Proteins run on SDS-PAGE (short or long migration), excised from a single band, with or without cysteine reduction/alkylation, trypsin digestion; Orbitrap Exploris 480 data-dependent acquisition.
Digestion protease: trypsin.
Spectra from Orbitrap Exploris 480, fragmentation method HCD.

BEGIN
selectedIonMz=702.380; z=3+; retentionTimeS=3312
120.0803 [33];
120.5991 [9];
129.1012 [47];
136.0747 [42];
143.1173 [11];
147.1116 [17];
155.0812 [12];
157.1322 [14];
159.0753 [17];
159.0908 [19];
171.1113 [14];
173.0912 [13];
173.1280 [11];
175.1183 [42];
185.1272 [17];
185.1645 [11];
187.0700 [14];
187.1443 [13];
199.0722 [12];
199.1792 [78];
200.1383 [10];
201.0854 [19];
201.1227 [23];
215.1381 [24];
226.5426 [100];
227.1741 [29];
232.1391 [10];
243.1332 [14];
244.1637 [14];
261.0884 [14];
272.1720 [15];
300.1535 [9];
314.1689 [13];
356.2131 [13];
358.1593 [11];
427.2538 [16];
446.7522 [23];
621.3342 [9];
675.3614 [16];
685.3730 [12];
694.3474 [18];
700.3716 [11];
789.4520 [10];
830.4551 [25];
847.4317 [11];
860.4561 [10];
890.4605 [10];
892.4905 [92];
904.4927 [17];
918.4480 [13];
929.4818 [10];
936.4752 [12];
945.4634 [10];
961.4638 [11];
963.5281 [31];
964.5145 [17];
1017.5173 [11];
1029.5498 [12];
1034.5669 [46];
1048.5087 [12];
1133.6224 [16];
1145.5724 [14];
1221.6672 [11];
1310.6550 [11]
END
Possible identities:
1) IIEAVETESVAAPALTHTPR (99%)
Mods: none | Chemical formula: C92H153N25O31 | Calculated mass: 2104.1164 Da | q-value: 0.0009
Ions assigned:
y8 892.4905
a2 199.1792
y10 1034.5669
y1 175.1183
y9 963.5281
b2 227.1741
y8 2+ 446.7522
y11 1133.6224
y13 2+ 675.3614
b4 427.2538
y2 272.1720
b3 356.2131
int IEA 314.1689
b13 1310.6550
int EAV 300.1535
int PALTHT 621.3342